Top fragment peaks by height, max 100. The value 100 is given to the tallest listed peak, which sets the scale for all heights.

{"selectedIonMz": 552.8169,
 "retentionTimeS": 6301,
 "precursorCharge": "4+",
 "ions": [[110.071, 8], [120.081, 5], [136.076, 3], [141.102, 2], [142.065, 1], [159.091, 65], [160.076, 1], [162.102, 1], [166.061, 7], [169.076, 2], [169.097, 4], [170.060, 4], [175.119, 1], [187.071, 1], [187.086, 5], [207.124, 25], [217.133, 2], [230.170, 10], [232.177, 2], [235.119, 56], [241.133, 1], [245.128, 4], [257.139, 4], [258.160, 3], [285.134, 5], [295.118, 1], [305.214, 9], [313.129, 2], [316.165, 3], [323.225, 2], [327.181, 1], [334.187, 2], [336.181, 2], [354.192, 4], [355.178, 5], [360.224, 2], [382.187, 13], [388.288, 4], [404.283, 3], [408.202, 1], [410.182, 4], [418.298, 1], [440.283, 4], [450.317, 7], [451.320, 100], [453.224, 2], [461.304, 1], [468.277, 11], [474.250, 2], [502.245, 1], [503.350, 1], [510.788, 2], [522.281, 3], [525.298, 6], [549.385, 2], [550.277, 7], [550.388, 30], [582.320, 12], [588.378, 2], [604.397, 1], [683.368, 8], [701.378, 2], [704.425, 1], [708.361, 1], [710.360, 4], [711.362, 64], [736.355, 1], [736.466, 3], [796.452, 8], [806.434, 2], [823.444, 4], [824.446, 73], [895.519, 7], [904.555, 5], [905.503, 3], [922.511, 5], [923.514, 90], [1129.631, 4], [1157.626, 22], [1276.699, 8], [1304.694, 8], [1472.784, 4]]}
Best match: [TMTpro]-YGGELVPHFPAWVK[TMTpro]
ID confidence: high, 99%
PTMs: a TMTpro tag on the N-terminus and a TMTpro tag on K14; Formula: C95[13C]14H160N20[15N]4O24; Calculated monoisotopic mass: 2207.2388 Da; Explained intensity: 87%; Bonds covered: 12 of 13; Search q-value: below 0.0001; From protein: Filamin-B (Flnb, Q80X90); Protein positions: 1208-1221; Species: Mus musculus; Measured neutral mass: 2207.238 Da; Order not fixed by the main ion series: P7-H8
Marked peaks: 110.071 is immonium H, 120.081 is immonium F, 136.076 is immonium Y, 141.102 is int PA-28, 159.091 is immonium W, 169.097 is int PA, 187.071 is int GE, 207.124 is int PH-28, 217.133 is int FP-28, 235.119 is int PH, 245.128 is int FP, 257.139 is int HF-28, 285.134 is int HF, 305.214 is tag ion, 316.165 is int FPA, 334.187 is int VPH, 355.178 is int PAW, 360.224 is y3-17^2, 382.187 is int PHF, 440.283 is a1, 451.320 is y1, 453.224 is int HFPA, 468.277 is b1, 502.245 is int FPAW, 525.298 is b2, 550.277 is int PHFPA, 550.388 is y2, 582.320 is b3, 683.368 is a4, 701.378 is b10^2, 711.362 is b4, 736.355 is int PHFPAW, 736.466 is y3, 796.452 is a5, 806.434 is b5-18, 824.446 is b5, 895.519 is a6, 904.555 is y5, 905.503 is b6-18, 923.514 is b6, 1129.631 is a8, 1157.626 is b8, 1276.699 is a9, 1304.694 is b9, 1472.784 is b11

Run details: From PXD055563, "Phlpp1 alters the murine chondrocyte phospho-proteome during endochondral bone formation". Species: Mus musculus. Proteins were digested with trypsin. Acquired on Orbitrap Fusion Lumos.